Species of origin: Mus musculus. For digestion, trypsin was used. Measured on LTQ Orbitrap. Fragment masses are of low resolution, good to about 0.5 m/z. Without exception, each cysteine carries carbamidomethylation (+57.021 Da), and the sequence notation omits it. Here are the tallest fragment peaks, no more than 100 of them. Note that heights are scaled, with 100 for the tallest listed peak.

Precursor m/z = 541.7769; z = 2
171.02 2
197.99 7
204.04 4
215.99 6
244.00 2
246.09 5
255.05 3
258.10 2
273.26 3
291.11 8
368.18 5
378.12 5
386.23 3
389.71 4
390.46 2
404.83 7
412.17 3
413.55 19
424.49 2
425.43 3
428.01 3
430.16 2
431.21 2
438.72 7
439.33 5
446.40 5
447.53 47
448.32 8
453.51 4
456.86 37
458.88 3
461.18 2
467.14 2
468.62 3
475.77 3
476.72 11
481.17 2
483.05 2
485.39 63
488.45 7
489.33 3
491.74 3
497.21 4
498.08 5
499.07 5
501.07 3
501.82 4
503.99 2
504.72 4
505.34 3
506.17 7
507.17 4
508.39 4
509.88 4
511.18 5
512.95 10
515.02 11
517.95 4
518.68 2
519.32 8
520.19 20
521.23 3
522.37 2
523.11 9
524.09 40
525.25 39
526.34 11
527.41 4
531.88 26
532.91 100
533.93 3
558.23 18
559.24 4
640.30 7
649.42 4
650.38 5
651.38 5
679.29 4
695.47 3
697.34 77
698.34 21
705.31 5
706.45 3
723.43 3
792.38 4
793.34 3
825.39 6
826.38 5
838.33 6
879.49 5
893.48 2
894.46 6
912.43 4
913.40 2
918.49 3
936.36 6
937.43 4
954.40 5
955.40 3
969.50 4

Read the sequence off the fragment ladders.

Neutral mass 1081.539 Da (precursor m/z 541.7769, 2+).

y ladder as read from the C-terminus, with water plus a proton (19.018) as the base:
y2 204.04: +185.02 = a gap that fits A + N, or G + K/Q (order open)
y3 291.11: +87.07 = S
y4 378.12: +87.01 = S
y5 525.25: +147.13 = F
y6 640.30: +115.05 = D
y7 697.34: +57.04 = G
y8 825.39: +128.05 = K/Q
y9 912.43: +87.04 = S
y10 969.50: +57.07 = G
Last y ion to whole peptide (MH+): 113.05 = L/I

Reading the b ions from the N-terminus, with a proton (1.007) as the start:
b2 171.02: +170.01 = a gap that fits A + V, or G + L/I (order open)
b3 258.10: +87.08 = S
b4 386.23: +128.13 = K/Q
b6 558.23: +172.00 = a gap that fits A + T, or D + G (order open)
b7 705.31: +147.08 = F
b8 792.38: +87.07 = S
b9 879.49: +87.11 = S
b10 936.36: +56.87 = G
From: last b ion; to: whole peptide (MH+ - H2O); difference: 128.18 = K/Q

Spectrum assigned to LGSKGDFSSGK (calc. 1081.540 Da). Telling L from I or K from Q takes more than these masses.

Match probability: 99%
Fragment ions:
m/z 204.04: y2
m/z 291.11: y3
m/z 378.12: y4
m/z 525.25: y5
m/z 640.30: y6
m/z 697.34: y7
m/z 825.39: y8
m/z 413.55: y8++
m/z 912.43: y9
m/z 456.86: y9++
m/z 969.50: y10
m/z 485.39: y10++
m/z 171.02: b2
m/z 258.10: b3
m/z 386.23: b4
m/z 558.23: b6
m/z 705.31: b7
m/z 792.38: b8
m/z 879.49: b9
m/z 936.36: b10
m/z 679.29: y7-H2O
m/z 894.46: y9-H2O
m/z 368.18: b4-H2O
m/z 918.49: b10-H2O
m/z 476.72: y10-H2O++ or y10-NH3++
m/z 532.91: prec-H2O++
m/z 526.34: y5 iso1
m/z 559.24: b6 iso1
m/z 698.34: y7 iso1
m/z 706.45: b7 iso1
m/z 913.40: y9 iso1
m/z 937.43: b10 iso1